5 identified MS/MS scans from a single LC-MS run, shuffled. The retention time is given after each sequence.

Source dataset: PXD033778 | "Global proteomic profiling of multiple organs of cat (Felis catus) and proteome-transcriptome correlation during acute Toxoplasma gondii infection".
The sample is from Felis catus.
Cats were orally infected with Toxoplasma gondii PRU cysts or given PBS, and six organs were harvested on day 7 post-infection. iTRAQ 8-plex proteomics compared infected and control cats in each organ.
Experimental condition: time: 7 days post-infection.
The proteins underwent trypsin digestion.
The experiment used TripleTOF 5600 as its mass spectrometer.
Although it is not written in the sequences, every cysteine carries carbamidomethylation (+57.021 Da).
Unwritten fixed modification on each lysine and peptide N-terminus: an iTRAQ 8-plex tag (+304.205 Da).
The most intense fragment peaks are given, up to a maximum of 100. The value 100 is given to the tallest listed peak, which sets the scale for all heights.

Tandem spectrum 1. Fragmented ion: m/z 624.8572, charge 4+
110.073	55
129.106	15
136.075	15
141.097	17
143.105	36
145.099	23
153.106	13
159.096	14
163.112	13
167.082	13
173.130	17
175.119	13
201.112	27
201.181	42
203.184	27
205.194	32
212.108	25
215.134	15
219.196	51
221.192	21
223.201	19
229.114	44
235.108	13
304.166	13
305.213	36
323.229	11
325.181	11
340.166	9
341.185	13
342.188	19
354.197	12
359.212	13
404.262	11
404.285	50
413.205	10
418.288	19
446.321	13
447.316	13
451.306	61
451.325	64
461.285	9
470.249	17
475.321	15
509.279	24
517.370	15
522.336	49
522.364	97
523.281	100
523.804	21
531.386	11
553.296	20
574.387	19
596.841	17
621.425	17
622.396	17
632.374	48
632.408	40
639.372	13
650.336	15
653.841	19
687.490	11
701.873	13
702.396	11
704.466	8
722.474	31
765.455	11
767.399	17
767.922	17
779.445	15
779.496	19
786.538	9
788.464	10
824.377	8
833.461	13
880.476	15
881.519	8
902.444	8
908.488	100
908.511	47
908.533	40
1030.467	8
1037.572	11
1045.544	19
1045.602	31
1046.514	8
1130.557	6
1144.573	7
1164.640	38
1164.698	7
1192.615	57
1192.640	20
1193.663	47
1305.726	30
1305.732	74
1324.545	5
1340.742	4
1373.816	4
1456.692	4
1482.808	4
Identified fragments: 451.33 y(1) +K, 522.36 y(2) +A, 621.43 y(3) +V, 722.47 y(4) +T, 404.29 b(1) +V, 517.37 b(2) +L, 632.41 b(3) +D, 908.51 b(5) +FE, 1045.54 b(6) +H, 523.28 b(6)²⁺, 1192.64 b(7) +F, 1305.73 b(8) +L, 701.87 b(9)²⁺ +P, 767.40 b(10)²⁺ +M, 704.47 y(4)-H2O, 1164.64 a(7), 342.19 internal LPM, 470.25 internal PMLQ, 110.07 H immonium, 305.21 tag ion
Sequence: VLDFEHFLPMLQTVAK - near certain
Recorded at 45.3 min

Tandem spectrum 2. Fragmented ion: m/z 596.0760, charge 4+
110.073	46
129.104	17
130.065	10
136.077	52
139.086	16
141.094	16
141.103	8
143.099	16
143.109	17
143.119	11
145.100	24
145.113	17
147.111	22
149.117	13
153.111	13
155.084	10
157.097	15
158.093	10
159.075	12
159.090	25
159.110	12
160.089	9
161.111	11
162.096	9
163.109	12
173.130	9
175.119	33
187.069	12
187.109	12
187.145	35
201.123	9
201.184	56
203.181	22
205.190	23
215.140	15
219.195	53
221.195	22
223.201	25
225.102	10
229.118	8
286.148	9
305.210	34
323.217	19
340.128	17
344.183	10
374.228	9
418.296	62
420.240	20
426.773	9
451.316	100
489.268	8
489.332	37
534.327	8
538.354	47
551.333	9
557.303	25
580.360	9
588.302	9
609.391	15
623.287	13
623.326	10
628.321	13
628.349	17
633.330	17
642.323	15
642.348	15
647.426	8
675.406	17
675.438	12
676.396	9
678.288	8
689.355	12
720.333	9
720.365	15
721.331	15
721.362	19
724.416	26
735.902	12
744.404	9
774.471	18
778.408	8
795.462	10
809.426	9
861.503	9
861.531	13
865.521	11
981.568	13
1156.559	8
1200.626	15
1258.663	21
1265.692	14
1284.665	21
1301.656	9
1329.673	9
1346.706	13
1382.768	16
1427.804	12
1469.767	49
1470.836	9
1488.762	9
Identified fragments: 451.32 y(1) +K, 538.35 y(2) +S, 609.39 y(3) +A, 724.42 y(4) +D, 795.46 y(5) +A, 981.57 y(7) +SV, 418.30 b(1) +L, 489.33 b(2) +A, 675.41 b(3) +W, 774.47 b(4) +V, 861.50 b(5) +S, 557.30 b(7)²⁺ +HD, 1200.63 b(8) +S, 1301.66 b(9) +T, 744.40 b(11)²⁺ +VS, 642.35 b(9)-H2O²⁺, 1469.77 b(11)-H2O, 647.43 a(3), 110.07 H immonium, 159.09 W immonium, 305.21 tag ion
Sequence: LAWVSHDSTVSVADASK - near certain
Recorded at 29.2 min

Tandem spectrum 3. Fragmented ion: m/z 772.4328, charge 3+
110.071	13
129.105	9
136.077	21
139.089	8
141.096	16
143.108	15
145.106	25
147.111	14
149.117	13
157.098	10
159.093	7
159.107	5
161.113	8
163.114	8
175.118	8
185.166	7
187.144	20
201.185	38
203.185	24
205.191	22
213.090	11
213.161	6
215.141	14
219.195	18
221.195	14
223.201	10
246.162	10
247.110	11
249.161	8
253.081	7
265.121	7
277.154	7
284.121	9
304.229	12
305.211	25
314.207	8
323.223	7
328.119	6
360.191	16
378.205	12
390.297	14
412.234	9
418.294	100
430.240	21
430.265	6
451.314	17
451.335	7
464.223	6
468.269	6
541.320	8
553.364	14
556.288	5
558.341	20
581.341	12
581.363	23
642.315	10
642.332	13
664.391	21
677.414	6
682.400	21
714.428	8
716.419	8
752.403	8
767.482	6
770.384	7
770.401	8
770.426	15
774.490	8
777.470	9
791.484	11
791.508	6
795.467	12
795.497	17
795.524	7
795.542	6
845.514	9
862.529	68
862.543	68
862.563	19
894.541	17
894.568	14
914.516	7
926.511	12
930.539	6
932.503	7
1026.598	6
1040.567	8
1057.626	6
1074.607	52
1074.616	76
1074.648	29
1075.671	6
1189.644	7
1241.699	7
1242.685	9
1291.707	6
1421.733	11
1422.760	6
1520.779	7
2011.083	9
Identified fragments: 451.31 y(1) +K, 791.51 y(4) +PSR, 862.54 y(5) +A, 1074.62 y(7) +PD, 1189.64 y(8) +D, 1421.73 y(10) +MT, 1520.78 y(11) +V, 418.29 b(1) +L, 581.36 b(2) +Y, 682.40 b(3) +T, 795.50 b(4) +L, 894.57 b(5) +V, 1241.70 b(8) +MTD, 677.41 y(3)-NH3, 774.49 y(4)-NH3, 845.51 y(5)-NH3, 752.40 y(11)-NH3²⁺, 664.39 b(3)-H2O, 777.47 b(4)-H2O, 390.30 a(1), 553.36 a(2), 284.12 internal PDA, 314.21 internal TLV, 136.08 Y immonium, 305.21 tag ion
Sequence: LYTLVMTDPDAPSRK - near certain
Recorded at 32.3 min

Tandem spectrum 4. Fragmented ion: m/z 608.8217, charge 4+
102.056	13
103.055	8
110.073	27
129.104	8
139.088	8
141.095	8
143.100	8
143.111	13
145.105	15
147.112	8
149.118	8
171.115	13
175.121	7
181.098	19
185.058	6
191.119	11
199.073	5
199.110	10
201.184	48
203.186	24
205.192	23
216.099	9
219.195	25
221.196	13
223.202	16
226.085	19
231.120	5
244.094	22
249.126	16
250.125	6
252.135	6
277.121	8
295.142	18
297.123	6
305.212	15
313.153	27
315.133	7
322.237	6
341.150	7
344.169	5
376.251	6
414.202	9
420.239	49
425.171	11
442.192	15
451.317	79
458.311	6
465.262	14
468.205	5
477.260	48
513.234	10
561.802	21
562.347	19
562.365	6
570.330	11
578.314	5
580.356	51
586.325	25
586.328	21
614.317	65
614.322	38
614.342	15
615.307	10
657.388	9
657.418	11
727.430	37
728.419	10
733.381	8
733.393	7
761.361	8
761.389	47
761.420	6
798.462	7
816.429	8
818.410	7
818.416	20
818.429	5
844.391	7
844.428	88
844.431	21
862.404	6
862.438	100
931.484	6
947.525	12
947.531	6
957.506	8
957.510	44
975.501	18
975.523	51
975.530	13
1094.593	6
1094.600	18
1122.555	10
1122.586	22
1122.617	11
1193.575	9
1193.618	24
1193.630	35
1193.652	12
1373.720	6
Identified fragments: 451.32 y(1) +K, 580.36 y(2) +E, 727.43 y(3) +F, 798.46 y(4) +A, 420.24 b(1) +D, 477.26 b(2) +G, 614.32 b(3) +H, 761.39 b(4) +F, 862.44 b(5) +T, 975.52 b(6) +L, 1122.59 b(7) +F, 561.80 b(7)²⁺, 1193.63 b(8) +A, 562.35 y(2)-H2O, 844.43 b(5)-H2O, 957.51 b(6)-H2O, 1373.72 b(10)-H2O, 586.33 a(3), 733.39 a(4), 947.53 a(6), 1094.59 a(7), 171.12 internal PT-CO, 181.10 internal PT-H2O, 199.11 internal PT, 216.10 internal TN, 226.09 internal NE-H2O, 244.09 internal NE, 249.13 internal FT, 277.12 internal FE, 295.14 internal PTN-H2O, 313.15 internal PTN, 315.13 internal NEA, 442.19 internal PTNE, 513.23 internal PTNEA, 102.06 E immonium, 110.07 H immonium, 305.21 tag ion
Sequence: DGHFTLFAPTNEAFEK - near certain
Recorded at 31.0 min

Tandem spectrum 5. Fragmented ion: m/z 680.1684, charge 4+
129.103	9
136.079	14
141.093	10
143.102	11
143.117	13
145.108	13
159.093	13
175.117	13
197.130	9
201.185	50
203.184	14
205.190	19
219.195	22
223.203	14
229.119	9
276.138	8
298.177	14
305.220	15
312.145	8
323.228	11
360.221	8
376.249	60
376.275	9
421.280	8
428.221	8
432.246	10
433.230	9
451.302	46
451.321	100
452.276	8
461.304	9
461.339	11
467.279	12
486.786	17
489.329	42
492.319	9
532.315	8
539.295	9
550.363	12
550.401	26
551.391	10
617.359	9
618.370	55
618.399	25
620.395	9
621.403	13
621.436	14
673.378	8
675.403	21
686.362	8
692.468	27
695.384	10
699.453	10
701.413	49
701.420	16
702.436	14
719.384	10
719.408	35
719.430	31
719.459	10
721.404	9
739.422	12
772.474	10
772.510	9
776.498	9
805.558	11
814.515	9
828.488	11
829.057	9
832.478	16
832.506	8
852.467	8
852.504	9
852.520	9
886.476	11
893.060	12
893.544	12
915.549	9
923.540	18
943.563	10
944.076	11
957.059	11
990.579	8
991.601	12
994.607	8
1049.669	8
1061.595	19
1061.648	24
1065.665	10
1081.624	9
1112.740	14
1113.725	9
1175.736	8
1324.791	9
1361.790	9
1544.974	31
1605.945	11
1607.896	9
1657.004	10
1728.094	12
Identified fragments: 451.32 y(1) +K, 692.47 y(4) +AAV, 805.56 y(5) +I, 1112.74 y(8) +PPL, 772.47 y(11)²⁺ +FQR, 1728.09 y(13) +AL, 893.06 y(14)²⁺ +G, 943.56 y(15)²⁺ +T, 376.25 b(1) +A, 489.33 b(2) +L, 618.37 b(3) +E, 719.43 b(4) +T, 832.51 b(5) +L, 990.58 b(7) +TG, 1061.60 b(8) +A, 1605.95 b(12), 957.06 b(15)²⁺ +PPL, 451.30 y(6)-NH3²⁺, 991.60 y(16)-NH3²⁺, 701.41 b(4)-H2O, 915.55 b(6)-H2O, 461.34 a(2), 421.28 internal PPLI, 492.32 internal PPLIA
Sequence: ALETLTGALFQRPPLIAAVK - near certain
Recorded at 43.4 min